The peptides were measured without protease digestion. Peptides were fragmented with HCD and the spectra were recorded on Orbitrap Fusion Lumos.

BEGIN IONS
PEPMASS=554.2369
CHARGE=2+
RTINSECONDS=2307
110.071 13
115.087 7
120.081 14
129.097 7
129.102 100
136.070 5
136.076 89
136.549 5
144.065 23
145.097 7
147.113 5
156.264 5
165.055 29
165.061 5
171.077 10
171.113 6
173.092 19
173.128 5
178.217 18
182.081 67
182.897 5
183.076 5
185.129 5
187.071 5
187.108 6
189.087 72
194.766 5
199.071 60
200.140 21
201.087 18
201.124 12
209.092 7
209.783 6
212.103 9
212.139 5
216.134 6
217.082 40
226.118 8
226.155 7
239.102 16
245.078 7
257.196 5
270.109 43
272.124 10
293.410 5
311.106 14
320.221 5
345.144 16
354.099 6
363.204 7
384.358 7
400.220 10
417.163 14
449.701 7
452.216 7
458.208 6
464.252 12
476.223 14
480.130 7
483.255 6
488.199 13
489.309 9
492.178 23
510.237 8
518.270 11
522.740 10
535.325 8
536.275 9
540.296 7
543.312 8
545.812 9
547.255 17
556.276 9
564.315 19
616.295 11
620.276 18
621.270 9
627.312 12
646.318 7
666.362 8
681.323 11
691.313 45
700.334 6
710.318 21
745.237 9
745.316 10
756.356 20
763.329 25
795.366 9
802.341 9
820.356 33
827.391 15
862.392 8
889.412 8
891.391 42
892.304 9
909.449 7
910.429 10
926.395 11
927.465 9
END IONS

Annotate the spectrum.
182.08 (y1), 345.14 (y2), 492.18 (y3), 620.28 (y4), 691.31 (y5), 820.36 (y6), 891.39 (y7), 217.08 (b2), 417.16 (b4), 488.20 (b5), 616.30 (b6), 763.33 (b7), 926.40 (b8), 556.28 (y4-CH4SO), 627.31 (y5-CH4SO), 756.36 (y6-CH4SO), 802.34 (y6-H2O), 827.39 (y7-CH4SO), 199.07 (b2-H2O), 270.11 (b3-H2O), 745.32 (b7-H2O), 862.39 (b8-CH4SO), 189.09 (a2), 145.10 (internal TA-CO), 173.09 (internal TA), 183.08 (internal AE-H2O), 200.14 (internal AK), 201.09 (internal AE), 272.12 (internal AEA), 311.11 (internal M(+15.99)Y), 400.22 (internal AEAK), 510.24 (internal AKM(+15.99)Y), 136.08 (imm. Y)

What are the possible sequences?
DTAEAKM(+15.99)YY (near certain)

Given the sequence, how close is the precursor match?
+0.2 ppm, based on a calculated m/z of 554.2368.

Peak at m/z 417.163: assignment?
mz=417.163; ion=b4; description=the first 4 residues (DTAE), charge 1+

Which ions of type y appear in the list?
y1, y2, y3, y4, y5, y6 and y7.

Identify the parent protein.
Protein O-mannosyl-transferase TMTC1 (TMTC1, Q8IUR5), residues 529 to 537.